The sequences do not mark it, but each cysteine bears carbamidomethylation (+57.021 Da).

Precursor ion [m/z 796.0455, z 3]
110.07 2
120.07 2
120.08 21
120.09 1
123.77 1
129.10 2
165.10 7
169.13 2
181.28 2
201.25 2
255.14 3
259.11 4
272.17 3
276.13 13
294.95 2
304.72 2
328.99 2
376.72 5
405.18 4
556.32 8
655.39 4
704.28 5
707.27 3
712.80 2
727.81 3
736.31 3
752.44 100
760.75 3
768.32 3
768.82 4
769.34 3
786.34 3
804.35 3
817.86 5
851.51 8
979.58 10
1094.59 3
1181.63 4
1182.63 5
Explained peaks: [(272.17, "y2"), (556.32, "y5"), (655.39, "y6"), (752.44, "y7"), (376.72, "y7²⁺"), (851.51, "y8"), (979.58, "y9"), (1094.59, "y10"), (1181.63, "y11"), (276.13, "b2"), (405.18, "b3"), (704.28, "b11²⁺"), (768.32, "b12²⁺"), (817.86, "b13²⁺"), (255.14, "y2-NH3"), (259.11, "b2-NH3"), (110.07, "H immonium"), (120.08, "F immonium"), (768.82, "b12²⁺ 13C"), (1182.63, "y11 13C")]
Rank 1: FQEMKM[Oxidation]QEHSDQVPVGNIPR (65%); else FQEM[Oxidation]KMQEHSDQVPVGNIPR (35%)
Protein: DNA replication licensing factor MCM7 (MCM7, P33993)
Residues: 232-251
Organism: Homo sapiens

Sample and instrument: The sample derives from Homo sapiens. Protease for the digest: trypsin. Note that fragmentation was by HCD.